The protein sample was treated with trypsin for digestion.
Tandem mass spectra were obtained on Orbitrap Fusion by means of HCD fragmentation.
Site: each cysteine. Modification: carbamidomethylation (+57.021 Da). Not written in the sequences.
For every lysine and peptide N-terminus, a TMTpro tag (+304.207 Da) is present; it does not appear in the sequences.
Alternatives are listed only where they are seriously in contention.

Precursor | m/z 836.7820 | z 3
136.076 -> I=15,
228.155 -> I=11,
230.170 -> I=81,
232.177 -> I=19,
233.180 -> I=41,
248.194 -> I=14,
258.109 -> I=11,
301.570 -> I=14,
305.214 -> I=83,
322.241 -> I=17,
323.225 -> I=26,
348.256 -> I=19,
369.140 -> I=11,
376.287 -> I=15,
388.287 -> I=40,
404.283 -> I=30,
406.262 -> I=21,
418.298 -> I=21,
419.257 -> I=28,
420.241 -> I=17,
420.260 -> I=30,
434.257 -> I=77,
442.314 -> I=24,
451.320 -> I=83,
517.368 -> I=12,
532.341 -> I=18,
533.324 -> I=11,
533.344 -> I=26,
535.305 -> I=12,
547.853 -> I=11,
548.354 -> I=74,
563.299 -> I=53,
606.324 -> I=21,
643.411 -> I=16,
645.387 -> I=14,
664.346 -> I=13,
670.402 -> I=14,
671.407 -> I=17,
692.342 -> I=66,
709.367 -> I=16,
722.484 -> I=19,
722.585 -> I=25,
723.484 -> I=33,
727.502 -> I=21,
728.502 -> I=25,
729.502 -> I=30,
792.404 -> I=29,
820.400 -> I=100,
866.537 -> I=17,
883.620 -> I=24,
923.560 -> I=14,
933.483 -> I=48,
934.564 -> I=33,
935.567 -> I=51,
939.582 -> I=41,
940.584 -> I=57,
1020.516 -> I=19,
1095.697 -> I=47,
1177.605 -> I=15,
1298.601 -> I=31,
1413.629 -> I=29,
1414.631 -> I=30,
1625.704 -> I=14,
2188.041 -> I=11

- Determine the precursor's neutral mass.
  2507.324 Da, found by subtracting 1.00728 from the m/z and multiplying the difference by 3.

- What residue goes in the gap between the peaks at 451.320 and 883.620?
  Here the gap is 432.300, a match for lysine (K) with a TMTpro tag with its residue mass of 432.302.

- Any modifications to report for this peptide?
  No.

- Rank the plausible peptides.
  1. EEEQLSYDDPDKK (99%)

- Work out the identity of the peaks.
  {"y1": 451.32, "y2": 883.62, "y2²⁺": 442.31, "y4": 1095.70, "y4²⁺": 548.35, "b1": 434.26, "b2": 563.30, "b3": 692.34, "b4": 820.40, "b5": 933.48, "b6": 1020.52, "b8": 1298.60, "b9": 1413.63, "b11": 1625.70, "a1": 406.26, "a2": 535.31, "a3": 664.35, "a4": 792.40, "int. PDK": 645.39, "immonium Y": 136.08, "whole tag": 305.21, "b9 M+1": 1414.63}

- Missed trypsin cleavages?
  1, located after K12.

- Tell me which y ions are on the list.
  y1, y2 and y4.